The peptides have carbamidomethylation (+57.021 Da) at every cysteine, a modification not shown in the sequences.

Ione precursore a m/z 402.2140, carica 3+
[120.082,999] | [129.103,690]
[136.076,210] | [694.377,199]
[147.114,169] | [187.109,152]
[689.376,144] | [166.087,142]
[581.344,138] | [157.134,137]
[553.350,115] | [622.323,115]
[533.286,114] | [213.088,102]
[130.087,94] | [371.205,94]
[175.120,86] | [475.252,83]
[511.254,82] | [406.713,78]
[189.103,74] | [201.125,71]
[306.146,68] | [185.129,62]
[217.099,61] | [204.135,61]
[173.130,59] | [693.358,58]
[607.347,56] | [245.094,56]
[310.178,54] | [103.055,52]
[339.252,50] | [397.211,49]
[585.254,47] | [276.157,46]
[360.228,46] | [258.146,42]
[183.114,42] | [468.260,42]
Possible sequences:
1. VKDEKPDINF - 0.60
Assignments: 120.082 [F immonium], 166.087 [y1], 406.713 [b7^2+]
Likely co-fragmented peptide: DVRPILNSYK, charge 3, m/z 402.23; its peaks: 147.114 [y1], 310.178 [y2], 371.205 [b3], 397.211 [y3], 511.254 [y4], 581.344 [b5]

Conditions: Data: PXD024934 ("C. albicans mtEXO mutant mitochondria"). Taxonomy: Candida albicans. Digestion: trypsin. Instrument: LTQ Orbitrap Elite, HCD.